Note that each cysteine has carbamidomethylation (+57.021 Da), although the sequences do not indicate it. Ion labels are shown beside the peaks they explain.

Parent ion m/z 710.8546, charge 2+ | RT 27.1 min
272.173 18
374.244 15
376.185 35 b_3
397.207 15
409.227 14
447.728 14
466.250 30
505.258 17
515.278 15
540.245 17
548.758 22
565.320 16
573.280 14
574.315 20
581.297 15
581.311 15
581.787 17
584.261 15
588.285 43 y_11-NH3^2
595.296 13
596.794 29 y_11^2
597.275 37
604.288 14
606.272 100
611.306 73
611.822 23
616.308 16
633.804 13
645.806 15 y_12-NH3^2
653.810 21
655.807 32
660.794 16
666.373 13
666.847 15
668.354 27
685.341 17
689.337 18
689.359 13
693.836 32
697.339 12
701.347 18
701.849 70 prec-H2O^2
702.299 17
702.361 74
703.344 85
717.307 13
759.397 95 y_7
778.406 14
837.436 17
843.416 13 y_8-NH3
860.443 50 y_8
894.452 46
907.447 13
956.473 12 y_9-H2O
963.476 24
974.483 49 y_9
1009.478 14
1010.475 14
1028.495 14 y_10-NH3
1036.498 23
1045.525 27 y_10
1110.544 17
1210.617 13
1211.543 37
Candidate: IDFANTGNDVNIK
ID confidence: 99%
Monoisotopic mass: 1419.6994 Da
Precursor error: -3.3 ppm
Share of listed intensity explained: 27%
Bonds covered: 5 of 12
Measured neutral mass: 1419.695 Da

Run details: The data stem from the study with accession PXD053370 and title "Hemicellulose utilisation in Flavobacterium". The origin of the sample is Flavobacterium sp. F52. The sample: strain: DSM2064 (UW101); material: whole cells; medium: minimal A medium with xyloglucan. Proteins were digested with trypsin. Instrument = Orbitrap Fusion.